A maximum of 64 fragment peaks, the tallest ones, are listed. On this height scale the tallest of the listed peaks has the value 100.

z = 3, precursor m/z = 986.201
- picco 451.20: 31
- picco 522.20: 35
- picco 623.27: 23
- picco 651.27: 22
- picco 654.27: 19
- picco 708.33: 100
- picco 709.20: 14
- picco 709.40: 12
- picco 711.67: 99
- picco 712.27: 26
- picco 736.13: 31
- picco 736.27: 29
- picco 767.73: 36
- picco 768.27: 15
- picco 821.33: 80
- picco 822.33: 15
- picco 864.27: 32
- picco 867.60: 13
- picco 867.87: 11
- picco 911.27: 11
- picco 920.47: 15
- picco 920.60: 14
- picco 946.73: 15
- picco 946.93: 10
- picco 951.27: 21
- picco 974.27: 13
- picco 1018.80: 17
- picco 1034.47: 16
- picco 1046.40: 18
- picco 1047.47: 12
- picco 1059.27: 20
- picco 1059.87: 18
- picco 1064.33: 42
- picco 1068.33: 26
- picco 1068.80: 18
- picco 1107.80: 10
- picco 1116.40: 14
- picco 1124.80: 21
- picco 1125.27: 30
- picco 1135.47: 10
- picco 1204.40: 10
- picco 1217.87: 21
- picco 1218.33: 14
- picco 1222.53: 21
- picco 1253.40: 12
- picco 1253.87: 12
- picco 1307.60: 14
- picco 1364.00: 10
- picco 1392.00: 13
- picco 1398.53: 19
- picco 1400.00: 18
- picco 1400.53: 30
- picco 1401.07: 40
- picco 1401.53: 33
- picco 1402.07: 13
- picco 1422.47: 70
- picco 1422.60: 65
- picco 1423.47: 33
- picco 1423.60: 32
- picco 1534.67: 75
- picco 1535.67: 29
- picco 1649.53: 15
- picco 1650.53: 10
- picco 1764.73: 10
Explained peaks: y1 451.20 | y2 522.20 | y3 651.27 | y4 708.33 | y5 821.33 | y6 920.47 | y7 1034.47 | y8 1135.47 | y9 1222.53 | y12 1534.67 | y12^2 767.73 | y14 1764.73 | b9 1307.60 | b9^2 654.27 | b10 1422.47 | b10^2 711.67 | b13^2 867.87 | b14^2 911.27 | b16^2 1018.80 | b17^2 1068.33 | b18^2 1125.27 | b20^2 1217.87 | b21^2 1253.40 | b17-17^2 or b17-18^2 1059.87 | b18-17^2 or b18-18^2 1116.40 | y4 iso1 709.20 | y5 iso1 822.33 | y12 iso1 1535.67
What it could be:
1. NGFIQSLK[+304.2071]DDPSQSTNVLGEAK[+304.2071], very high, 99%
Modified residues: a TMTpro tag on K8 and a TMTpro tag on K22
Formula: C116[13C]14H212N30[15N]4O43
Calculated mass: 2955.5799 Da
Matched intensity: 53%
Protein match: Immunoglobulin G-binding protein A (spa, P38507)

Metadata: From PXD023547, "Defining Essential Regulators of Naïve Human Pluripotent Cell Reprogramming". Organism(s): Homo sapiens. Protein digestion was performed with trypsin. Instrument: Orbitrap Fusion Lumos, CID. Expect fragment mass errors of up to 0.5 m/z.